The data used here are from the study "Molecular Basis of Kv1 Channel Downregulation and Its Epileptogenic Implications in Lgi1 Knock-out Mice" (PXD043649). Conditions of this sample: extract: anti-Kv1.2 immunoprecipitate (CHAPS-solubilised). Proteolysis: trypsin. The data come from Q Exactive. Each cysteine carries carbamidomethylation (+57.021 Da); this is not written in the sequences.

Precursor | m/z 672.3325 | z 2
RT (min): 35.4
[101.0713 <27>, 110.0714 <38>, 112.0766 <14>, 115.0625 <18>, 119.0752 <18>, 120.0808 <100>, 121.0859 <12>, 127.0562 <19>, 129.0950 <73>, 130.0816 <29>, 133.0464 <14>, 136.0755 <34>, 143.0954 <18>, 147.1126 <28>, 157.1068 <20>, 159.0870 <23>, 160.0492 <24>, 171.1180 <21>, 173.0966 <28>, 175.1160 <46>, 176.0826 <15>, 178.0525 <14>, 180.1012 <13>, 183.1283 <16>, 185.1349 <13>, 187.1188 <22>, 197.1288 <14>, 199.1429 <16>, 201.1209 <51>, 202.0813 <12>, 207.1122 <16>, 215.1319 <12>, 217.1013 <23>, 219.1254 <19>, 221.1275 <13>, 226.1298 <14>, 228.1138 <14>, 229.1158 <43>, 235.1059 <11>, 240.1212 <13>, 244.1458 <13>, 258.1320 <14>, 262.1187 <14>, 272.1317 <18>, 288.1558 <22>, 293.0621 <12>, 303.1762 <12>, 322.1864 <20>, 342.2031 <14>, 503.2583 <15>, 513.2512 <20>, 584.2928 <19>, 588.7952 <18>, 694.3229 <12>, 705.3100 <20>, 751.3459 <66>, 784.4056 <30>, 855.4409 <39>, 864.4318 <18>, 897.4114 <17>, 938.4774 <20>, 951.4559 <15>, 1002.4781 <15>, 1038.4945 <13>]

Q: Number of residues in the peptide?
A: Its length is 13 residues.

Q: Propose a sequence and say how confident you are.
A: DLIM(ox)ALSAGGHSR, strong, 90%

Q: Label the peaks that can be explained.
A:
175.12  y1+
513.25  y5+
584.29  y6+
784.41  y8+
855.44  y9+
1002.48  y10+
229.12  b2+
342.20  b3+
157.11  y1-H2O+
938.48  y10-CH4SO+
201.12  a2+
110.07  H immonium

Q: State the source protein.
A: Potassium voltage-gated channel subfamily A member 4 (Kcna4, Q61423), residues 338 to 350.

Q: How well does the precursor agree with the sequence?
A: By calculation the m/z is 672.3404, which means an error of -11.8 ppm.

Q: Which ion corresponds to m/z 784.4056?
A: m/z 784.4056, ion y8+, the last 8 residues (LSAGGHSR), charge 1+.